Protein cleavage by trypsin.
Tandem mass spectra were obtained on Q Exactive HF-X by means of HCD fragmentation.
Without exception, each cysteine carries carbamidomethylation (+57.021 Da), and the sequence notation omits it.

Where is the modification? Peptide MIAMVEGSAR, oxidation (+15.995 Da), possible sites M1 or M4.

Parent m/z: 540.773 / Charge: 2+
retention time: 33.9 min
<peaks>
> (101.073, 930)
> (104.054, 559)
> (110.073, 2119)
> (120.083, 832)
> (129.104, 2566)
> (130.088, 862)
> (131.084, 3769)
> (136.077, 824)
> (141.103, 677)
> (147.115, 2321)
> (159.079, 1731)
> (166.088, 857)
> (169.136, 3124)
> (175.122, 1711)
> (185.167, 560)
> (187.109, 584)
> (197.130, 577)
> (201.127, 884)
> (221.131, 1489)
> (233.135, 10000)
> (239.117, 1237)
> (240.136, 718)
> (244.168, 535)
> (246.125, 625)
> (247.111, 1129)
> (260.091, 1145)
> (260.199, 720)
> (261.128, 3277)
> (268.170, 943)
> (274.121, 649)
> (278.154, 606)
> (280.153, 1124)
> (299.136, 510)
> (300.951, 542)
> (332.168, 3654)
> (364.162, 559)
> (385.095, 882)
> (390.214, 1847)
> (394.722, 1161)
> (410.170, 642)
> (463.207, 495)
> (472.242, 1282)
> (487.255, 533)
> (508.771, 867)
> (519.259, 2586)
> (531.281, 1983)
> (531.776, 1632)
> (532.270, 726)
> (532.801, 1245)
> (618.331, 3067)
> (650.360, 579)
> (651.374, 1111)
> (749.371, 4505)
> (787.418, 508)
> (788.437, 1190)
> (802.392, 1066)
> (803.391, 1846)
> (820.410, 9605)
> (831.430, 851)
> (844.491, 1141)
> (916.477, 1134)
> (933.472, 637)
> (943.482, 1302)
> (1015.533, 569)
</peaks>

Modification at M1 explains b3 at 332.168, y7 at 749.371 and y8 at 820.410; modification at M4 does not. It is on M1, making the peptide M(ox)IAMVEGSAR.

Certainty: 99%
Peak identities:
233.135 a2
820.410 y8
749.371 y7
131.084 internal-SA-CO
332.168 b3
261.128 b2
618.331 y6
519.259 y5
390.214 y4
803.391 y8-NH3
159.079 internal-SA
175.122 y1
916.477 y9-NH3
802.392 y8-H2O
268.170 b3-CH4SO
508.771 prec-CH4SO++
197.130 b2-CH4SO
104.054 immonium M
463.207 b4